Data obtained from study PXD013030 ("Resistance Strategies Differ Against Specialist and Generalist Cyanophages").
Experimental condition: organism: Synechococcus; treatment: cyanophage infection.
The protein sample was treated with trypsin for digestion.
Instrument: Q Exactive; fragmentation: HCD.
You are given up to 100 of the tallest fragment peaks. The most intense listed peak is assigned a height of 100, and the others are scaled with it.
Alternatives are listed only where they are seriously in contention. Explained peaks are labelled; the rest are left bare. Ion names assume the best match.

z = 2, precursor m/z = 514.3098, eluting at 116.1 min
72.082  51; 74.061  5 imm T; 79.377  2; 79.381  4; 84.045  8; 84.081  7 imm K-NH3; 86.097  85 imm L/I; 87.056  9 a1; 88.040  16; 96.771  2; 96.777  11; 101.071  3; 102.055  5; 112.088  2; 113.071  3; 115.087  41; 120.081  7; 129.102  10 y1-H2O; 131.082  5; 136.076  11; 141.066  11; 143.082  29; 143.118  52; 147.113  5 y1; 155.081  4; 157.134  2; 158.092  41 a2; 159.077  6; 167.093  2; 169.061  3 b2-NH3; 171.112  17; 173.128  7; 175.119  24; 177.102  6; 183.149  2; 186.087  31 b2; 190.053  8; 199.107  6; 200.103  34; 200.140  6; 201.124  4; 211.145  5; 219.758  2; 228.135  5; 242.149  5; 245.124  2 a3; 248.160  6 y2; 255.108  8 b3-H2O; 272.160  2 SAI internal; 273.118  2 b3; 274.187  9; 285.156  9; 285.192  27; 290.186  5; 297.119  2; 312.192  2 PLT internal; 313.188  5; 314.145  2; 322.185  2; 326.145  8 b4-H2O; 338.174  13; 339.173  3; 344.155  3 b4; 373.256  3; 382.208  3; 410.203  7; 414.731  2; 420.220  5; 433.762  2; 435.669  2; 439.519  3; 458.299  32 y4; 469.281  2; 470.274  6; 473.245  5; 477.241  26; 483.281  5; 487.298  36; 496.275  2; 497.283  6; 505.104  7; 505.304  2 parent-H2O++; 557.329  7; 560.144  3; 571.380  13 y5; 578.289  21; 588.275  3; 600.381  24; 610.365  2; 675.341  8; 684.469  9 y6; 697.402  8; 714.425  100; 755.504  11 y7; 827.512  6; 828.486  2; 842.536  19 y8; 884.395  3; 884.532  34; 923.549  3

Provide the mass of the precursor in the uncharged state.
1026.605 Da = 2 × (m/z − 1.00728).

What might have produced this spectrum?
NASAILPLTK - 0.99